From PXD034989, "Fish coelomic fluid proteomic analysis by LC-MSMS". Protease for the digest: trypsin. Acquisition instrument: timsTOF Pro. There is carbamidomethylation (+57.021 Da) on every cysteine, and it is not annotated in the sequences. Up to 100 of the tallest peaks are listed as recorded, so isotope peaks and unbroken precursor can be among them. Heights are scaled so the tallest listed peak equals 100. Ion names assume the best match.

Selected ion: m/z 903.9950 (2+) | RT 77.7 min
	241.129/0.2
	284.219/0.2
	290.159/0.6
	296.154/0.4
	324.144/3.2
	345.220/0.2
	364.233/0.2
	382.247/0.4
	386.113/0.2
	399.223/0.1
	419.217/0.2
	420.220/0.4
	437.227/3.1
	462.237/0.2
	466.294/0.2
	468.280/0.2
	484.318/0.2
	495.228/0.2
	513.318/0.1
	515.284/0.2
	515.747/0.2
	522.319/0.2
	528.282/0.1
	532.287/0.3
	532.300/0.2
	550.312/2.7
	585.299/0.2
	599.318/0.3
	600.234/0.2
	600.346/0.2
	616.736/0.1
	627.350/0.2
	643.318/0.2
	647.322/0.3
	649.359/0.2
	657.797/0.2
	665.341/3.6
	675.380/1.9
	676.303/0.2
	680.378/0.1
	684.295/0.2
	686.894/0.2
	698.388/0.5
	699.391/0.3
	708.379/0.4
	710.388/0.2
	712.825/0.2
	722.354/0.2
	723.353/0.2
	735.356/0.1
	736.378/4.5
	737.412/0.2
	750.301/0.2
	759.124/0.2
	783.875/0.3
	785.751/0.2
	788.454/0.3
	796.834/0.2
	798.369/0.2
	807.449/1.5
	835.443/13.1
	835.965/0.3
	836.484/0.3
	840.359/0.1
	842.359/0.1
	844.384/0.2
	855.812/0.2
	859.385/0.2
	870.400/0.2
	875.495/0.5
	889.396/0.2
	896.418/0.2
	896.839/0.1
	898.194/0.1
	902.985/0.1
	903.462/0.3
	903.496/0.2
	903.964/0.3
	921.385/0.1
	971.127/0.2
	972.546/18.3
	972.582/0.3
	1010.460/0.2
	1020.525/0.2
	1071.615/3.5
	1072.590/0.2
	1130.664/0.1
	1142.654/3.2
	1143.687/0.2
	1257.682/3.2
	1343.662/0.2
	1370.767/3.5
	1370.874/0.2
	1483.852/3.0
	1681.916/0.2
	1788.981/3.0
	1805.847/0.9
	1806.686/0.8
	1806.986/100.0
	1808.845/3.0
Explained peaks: y3 +AVR at 345.220; y7 at 675.380; y8 +I at 788.454; y9 +S at 875.495; y10 +P at 972.546; y11 +V at 1071.615; y12 +A at 1142.654; y13 +D at 1257.682; y14 +L at 1370.767; y15 +I at 1483.852; b2 +HW at 324.144; b3 +I at 437.227; b4 +L at 550.312; b5 +D at 665.341; b6 +A at 736.378; b7 +V at 835.443; y5-H2O at 513.318; y6-H2O at 600.346; b3-H2O at 419.217; b4-H2O at 532.300; b5-H2O at 647.322; a2 at 296.154; a4 at 522.319; a6 at 708.379; a7 at 807.449; p at 1806.986; internal LDAV at 399.223; internal WILD at 528.282
Peptide call: HWILDAVPSIGSSVAVR, probability 90%
Modifications: none; Elemental formula: C82H131N23O23; Monoisotopic mass: 1805.9788 Da; Share of listed intensity explained: 89%; Precursor neutral mass: 1805.975 Da; Order taken from the database: H1-W2, G11-V14, A15-R17